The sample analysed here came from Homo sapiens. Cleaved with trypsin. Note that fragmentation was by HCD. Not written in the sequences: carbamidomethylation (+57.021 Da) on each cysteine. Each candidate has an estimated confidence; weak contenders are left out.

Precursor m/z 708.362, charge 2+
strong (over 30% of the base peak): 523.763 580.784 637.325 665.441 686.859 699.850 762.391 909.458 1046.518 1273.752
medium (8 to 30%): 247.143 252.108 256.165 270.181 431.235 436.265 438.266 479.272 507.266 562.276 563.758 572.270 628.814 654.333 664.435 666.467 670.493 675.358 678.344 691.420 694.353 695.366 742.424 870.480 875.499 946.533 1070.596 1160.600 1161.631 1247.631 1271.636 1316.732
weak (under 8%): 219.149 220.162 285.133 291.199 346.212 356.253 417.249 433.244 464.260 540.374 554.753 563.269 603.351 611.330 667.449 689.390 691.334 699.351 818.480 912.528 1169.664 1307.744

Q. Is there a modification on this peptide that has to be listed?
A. Yes. To be listed: carbamylation on the N-terminus.

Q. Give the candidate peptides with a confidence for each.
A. [Carbamyl]-VLNHFSIMQQR
Confidence: 99%

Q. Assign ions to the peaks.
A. y3 = 431.235, y4 = 562.276, y5 = 675.358, y6 = 762.391, y7 = 909.458, y8 = 1046.518, y8++ = 523.763, y9++ = 580.784, y10++ = 637.325, b2 = 256.165, b4 = 507.266, b5 = 654.333, y9-NH3++ = 572.270, y10-NH3++ = 628.814, a4 = 479.272, p-H2O++ = 699.351, p-NH3++ = 699.850, internal NH = 252.108, internal HF = 285.133

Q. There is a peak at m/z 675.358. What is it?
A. m/z 675.358, ion y5, the last 5 residues (IMQQR), charge 1+.

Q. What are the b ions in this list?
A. b2, b4 and b5.